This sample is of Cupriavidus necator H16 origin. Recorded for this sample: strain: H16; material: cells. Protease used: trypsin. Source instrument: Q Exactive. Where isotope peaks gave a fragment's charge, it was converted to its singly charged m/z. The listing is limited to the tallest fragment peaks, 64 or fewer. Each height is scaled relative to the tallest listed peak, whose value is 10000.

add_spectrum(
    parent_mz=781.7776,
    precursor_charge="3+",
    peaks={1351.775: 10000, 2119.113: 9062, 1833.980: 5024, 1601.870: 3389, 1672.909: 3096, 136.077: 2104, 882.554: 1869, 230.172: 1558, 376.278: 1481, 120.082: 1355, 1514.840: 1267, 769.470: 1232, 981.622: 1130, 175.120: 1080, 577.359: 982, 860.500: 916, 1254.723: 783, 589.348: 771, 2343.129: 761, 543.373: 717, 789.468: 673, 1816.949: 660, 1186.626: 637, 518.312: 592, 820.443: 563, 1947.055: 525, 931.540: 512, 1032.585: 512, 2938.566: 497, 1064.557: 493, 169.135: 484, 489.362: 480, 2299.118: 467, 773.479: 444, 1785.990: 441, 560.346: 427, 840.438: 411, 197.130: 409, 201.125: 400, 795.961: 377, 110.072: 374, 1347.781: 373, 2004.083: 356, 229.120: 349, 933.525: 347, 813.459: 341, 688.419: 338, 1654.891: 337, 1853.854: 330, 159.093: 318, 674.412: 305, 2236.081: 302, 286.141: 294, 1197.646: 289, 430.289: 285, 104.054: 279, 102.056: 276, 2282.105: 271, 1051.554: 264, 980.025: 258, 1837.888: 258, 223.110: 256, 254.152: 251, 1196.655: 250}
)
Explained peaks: [(175.120, "y1"), (518.312, "y4"), (589.348, "y5"), (688.419, "y6"), (789.468, "y7"), (860.500, "y8"), (931.540, "y9"), (1032.585, "y10"), (430.289, "b2"), (543.373, "b3"), (769.470, "b5"), (882.554, "b6"), (981.622, "b7"), (102.056, "imm E"), (120.082, "imm F"), (230.172, "intact tag")]
Hits: {"(+229.16)-LSLPELVDGSATAATVAPVFR": "firm, 99%"}
Chemical formula: C103[13C]4H176N25[15N]O32
Precursor mass error: +2.6 ppm
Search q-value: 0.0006
Species: Cupriavidus necator
Measured neutral mass: 2342.311 Da
Residues the ladder does not order: L1-S2, P4-E5, D8-A11, P18-F20